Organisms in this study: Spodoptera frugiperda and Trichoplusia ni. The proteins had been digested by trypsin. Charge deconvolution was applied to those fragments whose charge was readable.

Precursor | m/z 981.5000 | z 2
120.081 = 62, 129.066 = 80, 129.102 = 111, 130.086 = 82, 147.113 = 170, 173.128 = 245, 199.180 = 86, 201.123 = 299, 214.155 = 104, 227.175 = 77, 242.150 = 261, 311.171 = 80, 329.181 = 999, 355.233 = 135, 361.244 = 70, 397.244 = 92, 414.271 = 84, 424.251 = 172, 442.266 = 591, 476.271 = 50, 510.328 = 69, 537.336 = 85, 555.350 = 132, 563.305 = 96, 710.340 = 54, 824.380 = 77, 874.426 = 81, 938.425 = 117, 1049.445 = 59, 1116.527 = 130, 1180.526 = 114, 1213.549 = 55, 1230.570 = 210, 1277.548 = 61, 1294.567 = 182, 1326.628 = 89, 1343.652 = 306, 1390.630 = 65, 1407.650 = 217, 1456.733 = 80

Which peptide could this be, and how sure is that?
  SLQLILNNQNNM(ox)SDTIK 0.99

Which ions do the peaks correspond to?
y1-H2O (129.102); y1-NH3 (130.086); y1 (147.113); a2 (173.128); internal LI-CO (199.180); b2 (201.123); internal LQ-CO (214.155); internal LI (227.175); internal LQ (242.150); b3-H2O (311.171); b3 (329.181); internal LQL (355.233); y3 (361.244); a4 (414.271); b4-H2O (424.251); b4 (442.266); y4 (476.271); b5-H2O (537.336); b5 (555.350); y5 (563.305); y6 (710.340); y7 (824.380); y8-CH4SO (874.426); y8 (938.425); y10-CH4SO (1116.527); y10 (1180.526); y11-CH4SO (1230.570); y11-NH3 (1277.548); y11 (1294.567); y12-CH4SO (1343.652); y12-NH3 (1390.630); y12 (1407.650); y13-CH4SO (1456.733)

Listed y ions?
y1, y3, y4, y5, y6, y7, y8, y10, y11 and y12.

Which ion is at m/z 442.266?
m/z 442.266 is b4: the first 4 residues (SLQL), charge 1+.